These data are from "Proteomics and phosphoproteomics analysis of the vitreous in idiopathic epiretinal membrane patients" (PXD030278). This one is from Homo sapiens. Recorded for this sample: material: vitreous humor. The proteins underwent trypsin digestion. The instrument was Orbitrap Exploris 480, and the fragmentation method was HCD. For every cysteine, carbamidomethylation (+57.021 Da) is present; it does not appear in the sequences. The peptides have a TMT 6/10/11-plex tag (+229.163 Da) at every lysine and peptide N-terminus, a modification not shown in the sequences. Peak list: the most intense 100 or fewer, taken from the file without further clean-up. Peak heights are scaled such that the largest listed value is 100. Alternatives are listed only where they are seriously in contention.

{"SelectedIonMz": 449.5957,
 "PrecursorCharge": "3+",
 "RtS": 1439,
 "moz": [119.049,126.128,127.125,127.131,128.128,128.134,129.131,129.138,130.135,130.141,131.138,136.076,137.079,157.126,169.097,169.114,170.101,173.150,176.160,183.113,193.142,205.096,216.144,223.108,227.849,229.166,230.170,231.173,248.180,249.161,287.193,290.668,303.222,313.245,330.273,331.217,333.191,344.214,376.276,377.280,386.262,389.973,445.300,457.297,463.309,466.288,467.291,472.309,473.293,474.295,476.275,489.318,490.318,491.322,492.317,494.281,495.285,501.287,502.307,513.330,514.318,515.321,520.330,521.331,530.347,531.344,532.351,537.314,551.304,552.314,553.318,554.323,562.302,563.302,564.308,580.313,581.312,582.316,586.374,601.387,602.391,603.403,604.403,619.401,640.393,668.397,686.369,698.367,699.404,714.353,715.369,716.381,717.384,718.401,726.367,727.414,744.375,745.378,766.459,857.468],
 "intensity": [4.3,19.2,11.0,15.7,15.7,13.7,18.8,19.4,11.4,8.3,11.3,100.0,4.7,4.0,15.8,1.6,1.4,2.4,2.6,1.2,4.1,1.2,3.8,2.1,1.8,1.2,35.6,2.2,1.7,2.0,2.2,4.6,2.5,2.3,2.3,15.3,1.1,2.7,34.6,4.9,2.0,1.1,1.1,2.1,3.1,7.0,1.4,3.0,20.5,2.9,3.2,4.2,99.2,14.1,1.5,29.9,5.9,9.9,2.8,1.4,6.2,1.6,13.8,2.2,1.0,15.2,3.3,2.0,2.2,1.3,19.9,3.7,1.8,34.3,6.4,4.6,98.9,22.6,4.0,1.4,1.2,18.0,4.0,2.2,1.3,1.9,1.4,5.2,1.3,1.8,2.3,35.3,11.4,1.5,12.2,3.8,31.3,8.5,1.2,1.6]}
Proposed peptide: TYSYLNK 99%
Molecular formula: C57[13C]8H101N11[15N]2O17
Theoretical neutral mass: 1345.7647 Da
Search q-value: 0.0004
Organism: Homo sapiens
Peaks accounted for: y1 +K 376.276; y2 +N 490.318; y3 +L 603.403; y4 +Y 766.459; b1 +T 331.217; b2 +Y 494.281; b3 +S 581.312; b4 +Y 744.375; y2-H2O 472.309; y2-NH3 473.293; y3-NH3 586.374; b2-H2O 476.275; b3-H2O 563.302; b4-H2O 726.367; a1 303.222; a2 466.288; a3 553.318; a4 716.381; imm(Y) 136.076; cleaved tag 230.170; reporter ion 126.128; reporter ion 127.125; reporter ion 127.131; reporter ion 128.128; reporter ion 128.134; reporter ion 129.131; reporter ion 129.138; reporter ion 130.135; reporter ion 130.141; reporter ion 131.138; imm(Y) 13C 137.079; cleaved tag 13C 231.173; y1 13C 377.280; a2 13C 467.291; y2-NH3 13C 474.295; y2 13C 491.322; b2 13C 495.285; a3 13C 554.323; b3-H2O 13C 564.308; b3 13C 582.316; y3 13C 604.403; a4 13C 717.384; b4 13C 745.378